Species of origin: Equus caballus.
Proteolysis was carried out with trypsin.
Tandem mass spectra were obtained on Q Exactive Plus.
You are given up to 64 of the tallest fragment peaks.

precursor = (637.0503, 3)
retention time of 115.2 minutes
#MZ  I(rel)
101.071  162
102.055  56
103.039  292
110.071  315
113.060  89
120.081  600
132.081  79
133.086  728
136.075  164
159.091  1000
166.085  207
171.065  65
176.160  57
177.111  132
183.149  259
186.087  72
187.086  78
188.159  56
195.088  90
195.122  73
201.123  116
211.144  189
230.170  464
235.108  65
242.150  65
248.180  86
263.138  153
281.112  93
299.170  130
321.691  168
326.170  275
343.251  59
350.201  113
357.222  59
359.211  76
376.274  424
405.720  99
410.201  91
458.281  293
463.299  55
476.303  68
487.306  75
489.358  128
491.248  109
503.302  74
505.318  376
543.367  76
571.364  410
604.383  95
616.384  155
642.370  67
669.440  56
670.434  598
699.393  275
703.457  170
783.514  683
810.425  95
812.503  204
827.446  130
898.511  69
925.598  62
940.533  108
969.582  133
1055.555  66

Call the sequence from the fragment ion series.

With m/z 637.0503 and charge 3+, the precursor has a neutral mass of 1908.129 Da.

We read the y series from the C-terminus, starting from water plus a proton (19.018):
y1 376.274: +357.256 = K(+229.16)
y2 505.318: +129.044 = E
y3 642.370: +137.052 = H
y4 699.393: +57.023 = G
y5 827.446: +128.053 = Q
y6 940.533: +113.087 = L/I
The gap from the last y ion to the whole peptide (MH+) is 968.60, which corresponds to an open gap

b-ion series, N-terminus onward, starting at 1.007 (a proton):
b1 359.211: +358.204 = E with the terminal +229.16
b2 458.281: +99.070 = V
b3 571.364: +113.083 = L/I
b4 670.434: +99.070 = V
b5 783.514: +113.080 = L/I
b6 969.582: +186.068 = W

The match is (tmt)-EVLVLWLQGHEK(tmt) (calculated mass 1908.124 Da). The steps do not tell L from I, so the letters chosen there are not shown by the ladders.

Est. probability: 99%
Peak identities:
  376.27 y(1)
  505.32 y(2)
  642.37 y(3)
  321.69 y(3) 2+
  699.39 y(4)
  350.20 y(4) 2+
  827.45 y(5)
  940.53 y(6)
  359.21 b(1)
  458.28 b(2)
  571.36 b(3)
  670.43 b(4)
  783.51 b(5)
  969.58 b(6)
  487.31 y(2)-H2O
  810.43 y(5)-NH3
  405.72 y(5)-NH3 2+
  543.37 a(3)
  186.09 internal QG
  195.09 internal GH
  242.15 internal LQ
  299.17 internal LQG
  101.07 imm Q
  102.06 imm E
  110.07 imm H
  159.09 imm W
  230.17 intact tag